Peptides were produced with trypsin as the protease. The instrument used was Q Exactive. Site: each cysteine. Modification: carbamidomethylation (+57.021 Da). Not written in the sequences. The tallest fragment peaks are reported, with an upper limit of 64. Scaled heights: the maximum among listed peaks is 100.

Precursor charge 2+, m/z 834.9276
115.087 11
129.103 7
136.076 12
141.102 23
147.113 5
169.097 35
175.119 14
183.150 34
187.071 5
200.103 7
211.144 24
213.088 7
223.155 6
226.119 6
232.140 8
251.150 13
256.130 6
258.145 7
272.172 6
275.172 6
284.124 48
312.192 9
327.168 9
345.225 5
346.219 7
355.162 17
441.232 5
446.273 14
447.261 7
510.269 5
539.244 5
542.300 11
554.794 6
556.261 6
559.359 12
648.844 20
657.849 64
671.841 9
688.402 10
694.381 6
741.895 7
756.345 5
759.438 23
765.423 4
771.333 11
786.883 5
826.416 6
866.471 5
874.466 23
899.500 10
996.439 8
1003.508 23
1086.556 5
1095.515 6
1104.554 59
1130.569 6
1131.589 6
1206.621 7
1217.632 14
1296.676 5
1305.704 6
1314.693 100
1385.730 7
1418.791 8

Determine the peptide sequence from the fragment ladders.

The uncharged mass of the precursor at m/z 834.9276 (2+) is 1667.841 Da.

y ladder as read from the C-terminus, with water plus a proton (19.018) as the base:
y1 175.119: +156.101 = R
y2 232.140: +57.021 = G
y3 345.225: +113.085 = L/I
y4 446.273: +101.048 = T
y5 559.359: +113.086 = L/I
y6 688.402: +129.043 = E
y7 759.438: +71.036 = A
y8 874.466: +115.028 = D
y9 1003.508: +129.042 = E
y10 1104.554: +101.046 = T
y11 1217.632: +113.078 = L/I
y12 1314.693: +97.061 = P
y13 1385.730: +71.037 = A
From: last y ion; to: whole peptide (MH+); difference: 283.12 = a mass that would fit P + W

b ladder as read from the N-terminus, with a proton (1.007) as the base:
b ion 187.071: +186.064 = a mass that would fit W, or A + D, or E + G
b ion 284.124: +97.053 = P
b ion 355.162: +71.038 = A

That gives [186.064]PAPLTEDAELTLGR; these steps do not settle the rest. Leu and Ile weigh the same, so both are written L.

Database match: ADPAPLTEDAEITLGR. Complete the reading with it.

Gap 186.064 -> AD (186.064)
Total: 1667.837 Da calculated, 1667.841 Da from the precursor.

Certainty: 99%
Marked peaks: 1314.69: y12, 657.85: y12^2+, 1104.55: y10, 284.12: b3, 169.10: int(PA), 183.15: int(PL-28), 211.14: int(PL), 759.44: y7, 141.10: int(PA-28), 1003.51: y9, 874.47: y8, 648.84: y12-18^2+, 355.16: b4, 446.27: y4, 175.12: y1, 1217.63: y11, 559.36: y5, 688.40: y6, 327.17: a4, 312.19: int(PLT), 232.14: y2, 741.90: y14^2+, 1385.73: y13, 213.09: int(DP), 256.13: a3, 826.42: precursor-17^2+, 556.26: int(PLTED), 1296.68: y12-18, 187.07: b2, 345.23: y3, 441.23: int(PLTE)